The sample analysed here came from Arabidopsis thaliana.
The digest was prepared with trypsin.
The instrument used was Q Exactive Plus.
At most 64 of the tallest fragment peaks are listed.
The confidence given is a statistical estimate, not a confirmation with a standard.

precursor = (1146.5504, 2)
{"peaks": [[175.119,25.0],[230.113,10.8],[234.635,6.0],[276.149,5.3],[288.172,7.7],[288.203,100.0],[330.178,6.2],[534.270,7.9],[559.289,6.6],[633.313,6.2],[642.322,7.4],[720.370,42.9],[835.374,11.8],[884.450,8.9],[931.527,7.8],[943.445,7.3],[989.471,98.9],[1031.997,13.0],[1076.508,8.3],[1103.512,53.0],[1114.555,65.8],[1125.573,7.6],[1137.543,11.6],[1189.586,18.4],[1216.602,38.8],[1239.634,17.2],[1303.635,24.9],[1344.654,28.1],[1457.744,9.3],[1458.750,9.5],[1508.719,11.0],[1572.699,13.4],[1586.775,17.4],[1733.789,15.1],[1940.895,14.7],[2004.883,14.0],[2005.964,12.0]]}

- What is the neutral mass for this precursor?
  First m/z − 1.00728, then × 2: 2291.086 Da.

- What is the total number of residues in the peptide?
  21 residues.

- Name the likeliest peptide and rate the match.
  TQSGGKM(ox)ELQLNPGDSVMDIR (prob. 99%)

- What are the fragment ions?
  175.119 [y1+]; 230.113 [b2+]; 288.203 [y2+]; 330.178 [int(SGGK)]; 534.270 [y4+]; 559.289 [b6+]; 642.322 [b7-CH4SO+]; 720.370 [y6+]; 884.450 [b9-CH4SO+]; 989.471 [y9+]; 1031.997 [y19++]; 1076.508 [b10+]; 1103.512 [y10+]; 1114.555 [p-CH4SO++]; 1137.543 [p-H2O++]; 1189.586 [b11+]; 1216.602 [y11+]; 1239.634 [b12-CH4SO+]; 1303.635 [b12+]; 1344.654 [y12+]; 1457.744 [y13+]; 1458.750 [y13+ 13C]; 1586.775 [y14+]; 1940.895 [b19-CH4SO+]; 2004.883 [b19+]

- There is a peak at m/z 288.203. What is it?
  m/z 288.203 corresponds to y2+, i.e. the last 2 residues (IR), charge 1+.

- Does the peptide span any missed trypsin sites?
  Yes; the enzyme missed 1, after K6.